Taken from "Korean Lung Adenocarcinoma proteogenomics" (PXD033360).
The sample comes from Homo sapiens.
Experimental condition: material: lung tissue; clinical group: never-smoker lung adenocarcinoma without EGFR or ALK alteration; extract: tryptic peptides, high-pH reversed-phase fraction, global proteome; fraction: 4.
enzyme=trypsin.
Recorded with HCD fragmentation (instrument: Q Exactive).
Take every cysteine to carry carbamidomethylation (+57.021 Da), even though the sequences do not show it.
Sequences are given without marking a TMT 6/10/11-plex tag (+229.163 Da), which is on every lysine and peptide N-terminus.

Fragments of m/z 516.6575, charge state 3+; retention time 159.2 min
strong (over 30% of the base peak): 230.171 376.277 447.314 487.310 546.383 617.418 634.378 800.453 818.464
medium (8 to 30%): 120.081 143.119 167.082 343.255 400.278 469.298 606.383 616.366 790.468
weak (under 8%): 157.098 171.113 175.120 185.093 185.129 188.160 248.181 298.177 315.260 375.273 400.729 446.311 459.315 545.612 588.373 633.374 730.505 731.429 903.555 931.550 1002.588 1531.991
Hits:
1. LGSFPSLAVAK, probability 99%
Formula: C67[13C]8H124N14[15N]2O18
Precursor error: +1.2 ppm
Explained intensity: 95%
Backbone bonds with an ion: 10 of 10
From protein: Transmembrane protease serine 4 (TMPRSS4, Q9NRS4)
Observed mass: 1546.951 Da
Annotation:
| m/z | ion |
|---|---|
| 376.277 | y1+ |
| 447.314 | y2+ |
| 546.383 | y3+ |
| 617.418 | y4+ |
| 730.505 | y5+ |
| 343.255 | b1+ |
| 400.278 | b2+ |
| 487.310 | b3+ |
| 634.378 | b4+ |
| 731.429 | b5+ |
| 818.464 | b6+ |
| 931.550 | b7+ |
| 1002.588 | b8+ |
| 469.298 | b3-H2O+ |
| 616.366 | b4-H2O+ |
| 800.453 | b6-H2O+ |
| 315.260 | a1+ |
| 459.315 | a3+ |
| 606.383 | a4+ |
| 790.468 | a6+ |
| 903.555 | a7+ |
| 143.119 | internal AV-CO |
| 157.098 | internal PS-CO |
| 167.082 | internal PS-H2O |
| 171.113 | internal AV |
| 185.093 | internal PS |
| 185.129 | internal LA |
| 298.177 | internal PSL |
| 120.081 | Imm-F |
| 230.171 | cleaved tag |